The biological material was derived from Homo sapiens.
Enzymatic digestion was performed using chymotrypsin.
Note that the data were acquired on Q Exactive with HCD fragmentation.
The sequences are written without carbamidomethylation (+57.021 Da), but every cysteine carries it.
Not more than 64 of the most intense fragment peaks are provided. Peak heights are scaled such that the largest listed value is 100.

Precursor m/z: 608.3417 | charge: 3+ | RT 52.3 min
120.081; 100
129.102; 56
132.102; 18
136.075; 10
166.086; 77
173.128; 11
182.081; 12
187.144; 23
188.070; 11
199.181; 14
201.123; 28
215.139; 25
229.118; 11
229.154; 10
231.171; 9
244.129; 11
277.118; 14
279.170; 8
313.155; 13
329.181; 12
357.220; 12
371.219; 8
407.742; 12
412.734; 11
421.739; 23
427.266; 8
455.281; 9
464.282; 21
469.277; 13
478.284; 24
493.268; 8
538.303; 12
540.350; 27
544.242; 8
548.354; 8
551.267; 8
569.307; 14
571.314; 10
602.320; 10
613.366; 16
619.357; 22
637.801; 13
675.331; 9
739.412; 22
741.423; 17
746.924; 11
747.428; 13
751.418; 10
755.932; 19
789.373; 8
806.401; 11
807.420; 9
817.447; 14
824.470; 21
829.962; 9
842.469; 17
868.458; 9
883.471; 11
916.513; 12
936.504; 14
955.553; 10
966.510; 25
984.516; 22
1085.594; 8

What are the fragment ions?
166.086 is y1 +F; 313.155 is y2 +F; 569.307 is y4 +KQ; 739.412 is y6 +GI; 868.458 is y7 +E; 741.423 is b6; 371.219 is b6++; 842.469 is b7 +T; 421.739 is b7++; 955.553 is b8 +L; 478.284 is b8++; 571.314 is b10++ +EG; 755.932 is b13++ +IKQ; 824.470 is b7-H2O; 412.734 is b7-H2O++; 469.277 is b8-H2O++; 746.924 is b13-H2O++; 187.144 is int LT-CO; 215.139 is int LT; 427.266 is int GIKQ; 120.081 is imm(F); 747.428 is b13-H2O++ M+1

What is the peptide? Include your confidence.
VKRDELTLEGIKQFF [0.99]

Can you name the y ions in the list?
y1, y2, y4, y6 and y7.

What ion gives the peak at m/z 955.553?
The ion at m/z 955.553 is b8, corresponding to the first 8 residues (VKRDELTL), charge 1+.

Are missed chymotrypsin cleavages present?
3 (after L6, L8 and F14).